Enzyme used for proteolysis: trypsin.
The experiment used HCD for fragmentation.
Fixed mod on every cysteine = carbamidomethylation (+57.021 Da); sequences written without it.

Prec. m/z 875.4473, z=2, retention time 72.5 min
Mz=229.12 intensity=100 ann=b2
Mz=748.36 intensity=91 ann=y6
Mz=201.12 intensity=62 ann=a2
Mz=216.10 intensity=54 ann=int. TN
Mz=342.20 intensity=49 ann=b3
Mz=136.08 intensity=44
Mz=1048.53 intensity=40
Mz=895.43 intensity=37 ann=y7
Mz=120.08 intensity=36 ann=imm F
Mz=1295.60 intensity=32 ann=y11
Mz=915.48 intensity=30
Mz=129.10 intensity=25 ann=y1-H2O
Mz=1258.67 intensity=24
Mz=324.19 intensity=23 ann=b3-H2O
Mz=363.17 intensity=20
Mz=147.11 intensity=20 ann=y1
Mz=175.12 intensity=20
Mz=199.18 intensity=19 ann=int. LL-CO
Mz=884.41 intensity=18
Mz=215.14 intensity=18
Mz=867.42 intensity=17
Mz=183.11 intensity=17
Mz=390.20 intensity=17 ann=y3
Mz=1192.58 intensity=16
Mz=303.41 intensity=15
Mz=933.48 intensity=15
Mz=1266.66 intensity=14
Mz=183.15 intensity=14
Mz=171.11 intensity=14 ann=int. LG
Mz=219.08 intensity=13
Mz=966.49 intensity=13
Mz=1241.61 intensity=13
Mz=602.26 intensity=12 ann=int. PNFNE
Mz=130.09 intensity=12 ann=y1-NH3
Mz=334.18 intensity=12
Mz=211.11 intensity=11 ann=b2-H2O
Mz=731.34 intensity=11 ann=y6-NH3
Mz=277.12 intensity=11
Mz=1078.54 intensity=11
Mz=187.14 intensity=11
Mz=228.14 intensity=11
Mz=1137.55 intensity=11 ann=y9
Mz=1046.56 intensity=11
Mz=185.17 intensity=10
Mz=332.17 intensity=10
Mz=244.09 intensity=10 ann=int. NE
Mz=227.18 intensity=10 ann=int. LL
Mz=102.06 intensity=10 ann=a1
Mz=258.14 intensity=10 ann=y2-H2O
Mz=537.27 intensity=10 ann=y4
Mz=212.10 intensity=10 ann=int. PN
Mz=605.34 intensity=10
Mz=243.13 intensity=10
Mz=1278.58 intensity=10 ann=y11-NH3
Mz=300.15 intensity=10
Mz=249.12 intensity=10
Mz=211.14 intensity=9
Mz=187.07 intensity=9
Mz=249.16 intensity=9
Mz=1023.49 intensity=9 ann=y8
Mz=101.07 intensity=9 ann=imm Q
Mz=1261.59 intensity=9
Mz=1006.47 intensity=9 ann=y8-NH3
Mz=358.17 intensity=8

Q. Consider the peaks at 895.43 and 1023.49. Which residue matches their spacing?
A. Measured gap 128.06 versus residue mass 128.06: a match to glutamine (Q).

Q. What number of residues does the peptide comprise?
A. Number of residues: 15.

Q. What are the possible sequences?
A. EVLLGTNQFPNFNEK
Confidence: near certain

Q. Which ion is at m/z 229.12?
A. m/z 229.12 corresponds to b2, i.e. the first 2 residues (EV), charge 1+.

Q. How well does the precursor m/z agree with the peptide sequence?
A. The m/z calculates to 875.4440, so the error is +3.8 ppm.

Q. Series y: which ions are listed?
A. y1, y3, y4, y6, y7, y8, y9 and y11.

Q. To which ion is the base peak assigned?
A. The ion b2 gives the peak at m/z 229.12; it corresponds to the first 2 residues (EV), charge 1+.